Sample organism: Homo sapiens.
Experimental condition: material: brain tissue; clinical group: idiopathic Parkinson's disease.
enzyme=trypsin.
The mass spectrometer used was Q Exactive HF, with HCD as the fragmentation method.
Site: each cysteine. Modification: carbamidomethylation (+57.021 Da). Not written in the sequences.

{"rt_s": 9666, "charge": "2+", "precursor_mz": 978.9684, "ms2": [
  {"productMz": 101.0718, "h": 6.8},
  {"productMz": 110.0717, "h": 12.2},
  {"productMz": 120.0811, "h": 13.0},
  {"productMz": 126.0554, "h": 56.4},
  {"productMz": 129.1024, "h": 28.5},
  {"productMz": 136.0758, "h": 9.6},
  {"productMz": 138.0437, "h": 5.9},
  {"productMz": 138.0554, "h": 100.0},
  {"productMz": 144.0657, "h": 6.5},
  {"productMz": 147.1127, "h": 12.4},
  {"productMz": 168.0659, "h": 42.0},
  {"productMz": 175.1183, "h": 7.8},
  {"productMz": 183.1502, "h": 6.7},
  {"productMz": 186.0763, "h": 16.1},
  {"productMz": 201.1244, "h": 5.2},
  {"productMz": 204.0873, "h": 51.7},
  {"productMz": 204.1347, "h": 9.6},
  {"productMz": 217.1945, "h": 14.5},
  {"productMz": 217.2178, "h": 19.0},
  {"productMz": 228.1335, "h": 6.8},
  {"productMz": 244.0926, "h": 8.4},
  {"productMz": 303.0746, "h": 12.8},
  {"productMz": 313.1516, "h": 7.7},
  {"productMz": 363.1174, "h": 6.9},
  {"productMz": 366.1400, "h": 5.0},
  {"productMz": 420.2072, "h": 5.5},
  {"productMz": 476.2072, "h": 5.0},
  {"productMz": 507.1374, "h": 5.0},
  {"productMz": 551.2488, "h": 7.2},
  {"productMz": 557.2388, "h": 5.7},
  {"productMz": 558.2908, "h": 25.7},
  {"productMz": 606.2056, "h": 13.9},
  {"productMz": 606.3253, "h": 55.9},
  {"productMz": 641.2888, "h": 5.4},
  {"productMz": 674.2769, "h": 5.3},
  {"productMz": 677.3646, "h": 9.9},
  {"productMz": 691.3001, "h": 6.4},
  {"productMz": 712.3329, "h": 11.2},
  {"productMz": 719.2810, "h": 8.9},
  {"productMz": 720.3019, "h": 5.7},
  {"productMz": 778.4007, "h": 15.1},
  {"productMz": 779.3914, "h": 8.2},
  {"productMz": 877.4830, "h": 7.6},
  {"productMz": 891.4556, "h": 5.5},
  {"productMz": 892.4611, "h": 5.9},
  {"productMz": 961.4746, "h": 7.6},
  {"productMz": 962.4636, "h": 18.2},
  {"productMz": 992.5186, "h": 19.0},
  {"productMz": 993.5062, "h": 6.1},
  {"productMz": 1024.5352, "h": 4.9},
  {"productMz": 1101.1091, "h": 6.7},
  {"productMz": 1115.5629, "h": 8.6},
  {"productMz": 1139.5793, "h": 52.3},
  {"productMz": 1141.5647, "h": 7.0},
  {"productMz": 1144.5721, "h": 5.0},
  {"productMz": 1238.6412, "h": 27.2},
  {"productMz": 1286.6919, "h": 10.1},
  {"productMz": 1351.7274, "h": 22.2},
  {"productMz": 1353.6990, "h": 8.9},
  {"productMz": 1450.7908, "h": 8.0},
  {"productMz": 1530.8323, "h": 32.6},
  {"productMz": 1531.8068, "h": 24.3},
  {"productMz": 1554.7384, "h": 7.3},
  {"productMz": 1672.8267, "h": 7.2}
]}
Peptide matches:
* ADCCVLVFDVTAPNTFK (high, 99%)
Modified residues: only the fixed ones
Theoretical neutral mass: 1955.9121 Da
Precursor mass error: +5.2 ppm
Share of listed intensity explained: 31%
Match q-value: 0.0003
Source protein: Ras-related protein Rab-7a (RAB7A, P51149)
Residues: 81-97
Species: Homo sapiens
Measured neutral mass: 1955.922 Da
Cleavage: one end was not made by the enzyme
What each peak is:
120.0811: immonium F
129.1024: y1-H2O
147.1127: y1
313.1516: int PNT
507.1374: b4
606.2056: b5
606.3253: y5
677.3646: y6
719.2810: b6
778.4007: y7
877.4830: y8
992.5186: y9
1139.5793: y10
1238.6412: y11
1351.7274: y12
1450.7908: y13